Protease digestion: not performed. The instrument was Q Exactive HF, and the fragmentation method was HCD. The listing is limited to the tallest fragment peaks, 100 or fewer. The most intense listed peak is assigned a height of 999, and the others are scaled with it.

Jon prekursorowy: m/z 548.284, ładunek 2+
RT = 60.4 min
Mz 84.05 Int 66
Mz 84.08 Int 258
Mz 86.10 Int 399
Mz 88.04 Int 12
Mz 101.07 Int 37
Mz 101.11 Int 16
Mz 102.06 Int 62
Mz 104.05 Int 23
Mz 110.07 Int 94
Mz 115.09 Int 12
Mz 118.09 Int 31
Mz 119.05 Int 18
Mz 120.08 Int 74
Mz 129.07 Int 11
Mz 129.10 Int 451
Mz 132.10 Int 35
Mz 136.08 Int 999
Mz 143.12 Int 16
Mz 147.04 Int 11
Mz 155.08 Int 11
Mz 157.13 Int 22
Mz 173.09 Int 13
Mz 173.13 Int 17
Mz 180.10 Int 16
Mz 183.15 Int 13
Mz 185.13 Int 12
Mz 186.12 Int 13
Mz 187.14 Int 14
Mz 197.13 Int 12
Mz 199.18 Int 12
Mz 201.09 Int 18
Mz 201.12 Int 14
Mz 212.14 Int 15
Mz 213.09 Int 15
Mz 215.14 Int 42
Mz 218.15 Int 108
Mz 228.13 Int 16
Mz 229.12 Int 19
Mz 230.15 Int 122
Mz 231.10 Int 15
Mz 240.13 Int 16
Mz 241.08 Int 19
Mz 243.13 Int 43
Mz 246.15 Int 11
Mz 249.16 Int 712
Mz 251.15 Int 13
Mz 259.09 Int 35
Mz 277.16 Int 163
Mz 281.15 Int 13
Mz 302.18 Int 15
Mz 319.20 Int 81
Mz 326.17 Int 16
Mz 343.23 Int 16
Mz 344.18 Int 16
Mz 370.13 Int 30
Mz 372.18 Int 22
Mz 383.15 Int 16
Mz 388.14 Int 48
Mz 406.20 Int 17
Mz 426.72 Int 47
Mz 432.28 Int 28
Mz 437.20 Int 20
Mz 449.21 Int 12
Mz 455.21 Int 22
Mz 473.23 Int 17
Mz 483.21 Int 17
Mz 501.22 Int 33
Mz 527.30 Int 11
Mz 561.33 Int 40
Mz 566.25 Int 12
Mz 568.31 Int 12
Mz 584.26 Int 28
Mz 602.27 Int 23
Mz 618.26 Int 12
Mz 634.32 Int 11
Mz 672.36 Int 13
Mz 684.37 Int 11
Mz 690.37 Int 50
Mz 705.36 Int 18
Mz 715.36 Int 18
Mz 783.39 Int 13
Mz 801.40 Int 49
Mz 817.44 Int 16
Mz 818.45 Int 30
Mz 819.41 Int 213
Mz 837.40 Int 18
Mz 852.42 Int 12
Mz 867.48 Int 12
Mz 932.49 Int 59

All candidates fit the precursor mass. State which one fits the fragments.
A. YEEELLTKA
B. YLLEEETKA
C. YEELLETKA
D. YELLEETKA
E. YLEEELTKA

The peptide is YLEEELTKA (E).

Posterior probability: 99%
Peak identities:
  218.15 y(2) +KA
  319.20 y(3) +T
  432.28 y(4) +L
  561.33 y(5) +E
  690.37 y(6) +E
  819.41 y(7) +E
  932.49 y(8) +L
  277.16 b(2) +YL
  406.20 b(3) +E
  201.12 y(2)-17
  672.36 y(6)-18
  801.40 y(7)-18
  249.16 a(2)
  187.14 int LT-28
  197.13 int LT-18
  212.14 int TK-18
  215.14 int LT
  230.15 int TK
  231.10 int EE-28
  241.08 int EE-18
  243.13 int LE
  259.09 int EE
  326.17 int ELT-18
  343.23 int LTK
  344.18 int ELT
  370.13 int EEE-18
  372.18 int LEE
  388.14 int EEE
  473.23 int EELT
  501.22 int LEEE
  84.05 immonium E-18
  84.08 immonium K-17
  86.10 immonium L/I
  101.11 immonium K
  102.06 immonium E
  136.08 immonium Y